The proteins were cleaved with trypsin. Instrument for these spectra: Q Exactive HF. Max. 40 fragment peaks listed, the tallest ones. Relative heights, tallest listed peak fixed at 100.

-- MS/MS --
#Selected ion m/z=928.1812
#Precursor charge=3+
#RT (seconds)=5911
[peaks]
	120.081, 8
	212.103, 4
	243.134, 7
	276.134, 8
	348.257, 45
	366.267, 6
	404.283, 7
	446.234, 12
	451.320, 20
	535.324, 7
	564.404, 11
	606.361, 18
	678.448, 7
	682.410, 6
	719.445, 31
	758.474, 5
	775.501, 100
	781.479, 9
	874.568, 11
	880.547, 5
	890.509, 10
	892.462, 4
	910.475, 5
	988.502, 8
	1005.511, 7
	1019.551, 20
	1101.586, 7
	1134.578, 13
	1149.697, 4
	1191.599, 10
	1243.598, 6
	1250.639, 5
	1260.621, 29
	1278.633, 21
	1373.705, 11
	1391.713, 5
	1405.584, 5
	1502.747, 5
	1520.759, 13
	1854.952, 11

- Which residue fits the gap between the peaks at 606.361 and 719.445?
  The step is 113.084; leucine or isoleucine (L/I) has residue mass 113.084 and matches it.

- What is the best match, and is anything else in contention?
  1. (tmtpro)-VMALGNEDGSIEIFQVPNLK(tmtpro) 99%

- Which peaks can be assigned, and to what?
  120.08 [immonium F]; 212.10 [internal PN]; 243.13 [internal IE]; 276.13 [internal FQ]; 404.28 [b1]; 451.32 [y1]; 535.32 [b2]; 564.40 [y2]; 606.36 [b3]; 678.45 [y3]; 719.45 [b4]; 758.47 [y4-NH3]; 775.50 [y4]; 874.57 [y5]; 890.51 [b6]; 1019.55 [b7]; 1134.58 [b8]; 1149.70 [y7]; 1191.60 [b9]; 1250.64 [a10]; 1260.62 [b10-H2O]; 1278.63 [b10]; 1373.71 [b11-H2O]; 1391.71 [b11]; 1502.75 [b12-H2O]; 1520.76 [b12]

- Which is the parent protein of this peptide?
  Gem-associated protein 5 (Gemin5, D3ZGD0), residues 550 to 569.

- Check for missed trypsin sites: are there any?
  The peptide contains none.

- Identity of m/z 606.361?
  The signal at m/z 606.361 is annotated b3: the first 3 residues (VMA), charge 1+.

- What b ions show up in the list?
  b1, b2, b3, b4, b6, b7, b8, b9, b10, b11 and b12.